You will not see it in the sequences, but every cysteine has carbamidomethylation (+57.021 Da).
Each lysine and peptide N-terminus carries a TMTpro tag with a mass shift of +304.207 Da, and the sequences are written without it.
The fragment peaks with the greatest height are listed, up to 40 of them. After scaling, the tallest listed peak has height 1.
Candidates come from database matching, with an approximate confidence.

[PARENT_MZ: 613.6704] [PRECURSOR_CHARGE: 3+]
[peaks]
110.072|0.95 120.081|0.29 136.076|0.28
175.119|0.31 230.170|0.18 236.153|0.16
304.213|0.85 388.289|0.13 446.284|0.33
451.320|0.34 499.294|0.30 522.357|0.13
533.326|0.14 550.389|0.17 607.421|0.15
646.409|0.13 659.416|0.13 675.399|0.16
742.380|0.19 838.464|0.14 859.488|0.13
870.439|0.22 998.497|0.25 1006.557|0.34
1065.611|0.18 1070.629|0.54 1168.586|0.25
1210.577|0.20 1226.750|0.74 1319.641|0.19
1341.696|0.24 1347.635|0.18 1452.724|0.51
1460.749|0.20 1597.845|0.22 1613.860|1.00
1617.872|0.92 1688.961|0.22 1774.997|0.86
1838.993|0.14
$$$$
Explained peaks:
m/z 175.12: y(1) +R
m/z 607.42: y(2) +K
m/z 304.21: y(2)(2+)
m/z 1168.59: b(7)-CH4SO
m/z 1838.99: precursor
m/z 120.08: imm F
Shortlist:
1. M(ox)EFFELDKR: 0.90
PTMs: oxidation on M1
Explained intensity: 15%
Protein's organism: Python bivittatus
Neutral mass: 1837.989 Da
Stretches of unproven order: M1-D7

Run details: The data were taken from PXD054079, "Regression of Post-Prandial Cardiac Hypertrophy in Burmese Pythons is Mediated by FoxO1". The sample material stems from Python bivittatus. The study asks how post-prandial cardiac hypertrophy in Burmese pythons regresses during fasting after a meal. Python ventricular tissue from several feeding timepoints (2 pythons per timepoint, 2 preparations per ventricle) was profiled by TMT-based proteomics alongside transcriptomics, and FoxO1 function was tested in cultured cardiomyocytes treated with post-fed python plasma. Sample conditions: material: heart ventricle tissue; mixed: pooled feeding timepoints (TMT multiplex). Digest: trypsin. For these measurements the instrument was Q Exactive HF-X. The software merged each recognised isotope cluster into one peak at charge 1.